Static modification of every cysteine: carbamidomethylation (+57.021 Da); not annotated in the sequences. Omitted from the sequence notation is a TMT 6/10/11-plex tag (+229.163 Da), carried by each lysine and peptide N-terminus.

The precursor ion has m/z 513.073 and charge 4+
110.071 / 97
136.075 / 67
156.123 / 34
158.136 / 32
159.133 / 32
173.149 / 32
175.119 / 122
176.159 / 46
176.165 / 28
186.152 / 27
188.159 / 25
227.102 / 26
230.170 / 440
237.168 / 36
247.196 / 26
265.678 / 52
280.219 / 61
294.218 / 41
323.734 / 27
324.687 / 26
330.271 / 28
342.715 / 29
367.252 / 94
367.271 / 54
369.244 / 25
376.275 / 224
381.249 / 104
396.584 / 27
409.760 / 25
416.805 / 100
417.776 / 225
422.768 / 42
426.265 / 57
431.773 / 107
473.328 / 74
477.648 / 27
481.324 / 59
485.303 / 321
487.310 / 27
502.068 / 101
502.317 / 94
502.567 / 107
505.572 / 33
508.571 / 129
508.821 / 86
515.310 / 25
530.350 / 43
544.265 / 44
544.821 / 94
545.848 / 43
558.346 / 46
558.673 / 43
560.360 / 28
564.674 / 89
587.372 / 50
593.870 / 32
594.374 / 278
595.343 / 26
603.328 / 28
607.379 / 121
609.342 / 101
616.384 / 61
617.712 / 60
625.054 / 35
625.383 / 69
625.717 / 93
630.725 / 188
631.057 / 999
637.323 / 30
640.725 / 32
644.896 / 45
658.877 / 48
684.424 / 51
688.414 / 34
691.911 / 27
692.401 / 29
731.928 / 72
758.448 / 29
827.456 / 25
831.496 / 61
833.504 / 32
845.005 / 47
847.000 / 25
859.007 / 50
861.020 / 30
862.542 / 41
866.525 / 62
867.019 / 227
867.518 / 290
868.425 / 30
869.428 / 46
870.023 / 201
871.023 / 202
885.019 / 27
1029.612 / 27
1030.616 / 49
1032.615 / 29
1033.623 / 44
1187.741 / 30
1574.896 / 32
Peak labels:
m/z 376.275: y(1)
m/z 367.271: y(2)^2
m/z 416.805: y(3)^2
m/z 481.324: y(4)^2
m/z 545.848: y(5)^2
m/z 1187.741: y(6)
m/z 594.374: y(6)^2
m/z 396.584: y(6)^3
m/z 644.896: y(7)^2
m/z 688.414: y(8)^2
m/z 731.928: y(9)^2
m/z 294.218: b(1)^2
m/z 381.249: b(3)^2
m/z 862.542: b(4)
m/z 431.773: b(4)^2
m/z 544.821: b(6)^2
m/z 609.342: b(7)^2
m/z 658.877: b(8)^2
m/z 558.673: b(9)^3
m/z 422.768: b(4)-18^2
m/z 508.571: parent-18^4
m/z 508.821: parent-17^4
m/z 230.170: tag ion
What it could be:
1. KSSTPEEVKK (0.99)
Modifications: only the fixed ones | Taxon: Mus musculus | Neutral mass: 2048.263 Da | Residues the ladder does not order: none

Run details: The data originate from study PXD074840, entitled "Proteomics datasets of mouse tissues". The sample was prepared from Mus musculus. Sample conditions: strain: C57BL/6N; sex: male and female mixed in TMT set. Protein digestion was performed with trypsin. Run on Orbitrap Exploris 240, fragmented with HCD.